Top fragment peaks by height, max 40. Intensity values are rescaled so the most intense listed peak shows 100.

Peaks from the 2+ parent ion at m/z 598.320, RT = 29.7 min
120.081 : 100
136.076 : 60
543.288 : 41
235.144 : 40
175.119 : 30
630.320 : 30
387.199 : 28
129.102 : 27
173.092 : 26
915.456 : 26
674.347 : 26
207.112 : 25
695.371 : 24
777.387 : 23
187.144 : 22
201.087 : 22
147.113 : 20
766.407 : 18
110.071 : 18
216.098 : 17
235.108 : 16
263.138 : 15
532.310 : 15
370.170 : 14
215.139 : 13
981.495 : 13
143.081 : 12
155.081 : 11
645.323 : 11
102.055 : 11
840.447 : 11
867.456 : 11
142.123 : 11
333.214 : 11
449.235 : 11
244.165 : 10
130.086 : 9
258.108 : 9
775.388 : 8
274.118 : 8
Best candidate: LTNTAYAQSVK
Match confidence: 99%
Elemental formula: C52H86N14O18
Share of listed intensity explained: 28%
Bonds covered: 7 of 10
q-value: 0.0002
Observed mass: 1194.625 Da
Residues the ladder does not order: L1-T2, A7-Q8, S9-V10
Peak labels: 129.102 = y1-H2O, 130.086 = y1-NH3, 136.076 = Imm-Y, 147.113 = y1, 187.144 = a2, 215.139 = b2, 333.214 = y3, 532.310 = y5, 695.371 = y6, 766.407 = y7, 867.456 = y8, 981.495 = y9

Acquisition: Organism of origin: Drosophila melanogaster. Proteins were proteolysed with trypsin. Mass spectrometer: Q Exactive. Fragmentation method: HCD.